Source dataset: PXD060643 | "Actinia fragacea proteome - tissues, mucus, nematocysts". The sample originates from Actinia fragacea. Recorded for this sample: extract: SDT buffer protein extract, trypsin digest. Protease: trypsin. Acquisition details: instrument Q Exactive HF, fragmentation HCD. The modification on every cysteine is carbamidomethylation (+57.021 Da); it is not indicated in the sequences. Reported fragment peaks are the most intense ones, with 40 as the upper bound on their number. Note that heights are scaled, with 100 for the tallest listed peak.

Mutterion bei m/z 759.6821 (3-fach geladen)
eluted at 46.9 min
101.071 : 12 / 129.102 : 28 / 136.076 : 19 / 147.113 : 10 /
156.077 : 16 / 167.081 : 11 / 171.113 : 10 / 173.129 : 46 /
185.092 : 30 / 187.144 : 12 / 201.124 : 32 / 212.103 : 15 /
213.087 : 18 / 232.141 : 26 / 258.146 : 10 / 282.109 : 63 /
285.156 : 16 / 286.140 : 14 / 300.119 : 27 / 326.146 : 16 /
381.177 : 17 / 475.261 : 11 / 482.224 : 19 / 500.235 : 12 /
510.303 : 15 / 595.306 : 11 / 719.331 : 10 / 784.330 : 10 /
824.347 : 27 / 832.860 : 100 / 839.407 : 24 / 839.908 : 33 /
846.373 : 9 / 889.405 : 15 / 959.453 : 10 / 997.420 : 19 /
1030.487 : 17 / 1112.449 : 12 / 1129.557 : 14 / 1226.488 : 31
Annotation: y2 at 232.141; y4 at 475.261; y6 at 719.331; y8 at 997.420; y9 at 1112.449; y10 at 1226.488; y13++ at 784.330; y14++ at 832.860; y15++ at 889.405; b2 at 213.087; b3 at 300.119; b5 at 500.235; y14-NH3++ at 824.347; b3-H2O at 282.109; b4-H2O at 381.177; b5-H2O at 482.224; b6-H2O at 595.306; a2 at 185.092; int. VT-CO at 173.129; int. VT at 201.124; int. PN at 212.103; int. PNN at 326.146; immonium Y at 136.076
Peptide call: DPSVTLPNNLNDYDEDKDGR
Estimated confidence: very high, 99%
Runners-up: none close
PTMs: none
Chemical formula: C94H145N27O39
Calculated monoisotopic mass: 2276.0193 Da
Precursor mass error: +2.3 ppm
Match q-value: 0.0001
Stretches of unproven order: D1-P2, V4-T5, N8-L10, Y13-D14, E15-D16, K17-D18, G19-R20